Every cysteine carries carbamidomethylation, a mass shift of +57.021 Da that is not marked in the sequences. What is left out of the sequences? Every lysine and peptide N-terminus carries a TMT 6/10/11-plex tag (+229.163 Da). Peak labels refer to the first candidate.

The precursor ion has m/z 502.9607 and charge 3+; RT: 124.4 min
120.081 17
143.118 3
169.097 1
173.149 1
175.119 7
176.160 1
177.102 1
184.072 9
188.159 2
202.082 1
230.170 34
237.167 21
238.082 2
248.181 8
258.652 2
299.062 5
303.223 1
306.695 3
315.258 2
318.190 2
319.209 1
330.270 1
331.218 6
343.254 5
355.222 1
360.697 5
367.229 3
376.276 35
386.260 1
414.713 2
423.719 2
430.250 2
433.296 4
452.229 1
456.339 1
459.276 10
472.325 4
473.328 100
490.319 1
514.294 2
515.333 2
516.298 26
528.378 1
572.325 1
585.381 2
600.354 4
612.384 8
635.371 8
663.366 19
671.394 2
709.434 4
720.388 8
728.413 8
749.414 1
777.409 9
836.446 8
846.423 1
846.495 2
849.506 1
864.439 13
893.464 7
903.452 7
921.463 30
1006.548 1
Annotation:
- y1, 376.276
- y2, 473.328
- y2^2+, 237.167
- b1, 331.218
- b2, 459.276
- b3, 516.298
- b4, 663.366
- b5, 720.388
- b6, 777.409
- b7, 864.439
- b8, 921.463
- b7-18, 846.423
- b8-18, 903.452
- a1, 303.223
- a4, 635.371
- a6, 749.414
- a7, 836.446
- a8, 893.464
- internal GGS-18, 184.072
- internal GGS, 202.082
- imm F, 120.081
- tag ion, 230.170
Call: TQGFGGSGIPK
Confidence: almost certain, 99%
Other contenders: none
Mods: only the fixed ones
Chemical formula: C62[13C]8H113N15[15N]2O19
Monoisotopic mass: 1505.8608 Da
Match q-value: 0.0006
Species: Homo sapiens
Neutral mass: 1505.860 Da

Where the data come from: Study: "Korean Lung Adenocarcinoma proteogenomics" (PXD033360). The origin of the sample is Homo sapiens. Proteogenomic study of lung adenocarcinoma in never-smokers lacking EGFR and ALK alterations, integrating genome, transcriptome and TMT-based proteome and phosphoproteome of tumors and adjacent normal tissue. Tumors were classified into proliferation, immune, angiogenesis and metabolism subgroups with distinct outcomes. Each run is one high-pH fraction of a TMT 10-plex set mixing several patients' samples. Conditions of this sample: material: lung tissue; clinical group: never-smoker lung adenocarcinoma without EGFR or ALK alteration; extract: tryptic peptides, high-pH reversed-phase fraction, global proteome; fraction: 11. The digesting enzyme was trypsin. Spectra were acquired by HCD fragmentation; the instrument was Q Exactive.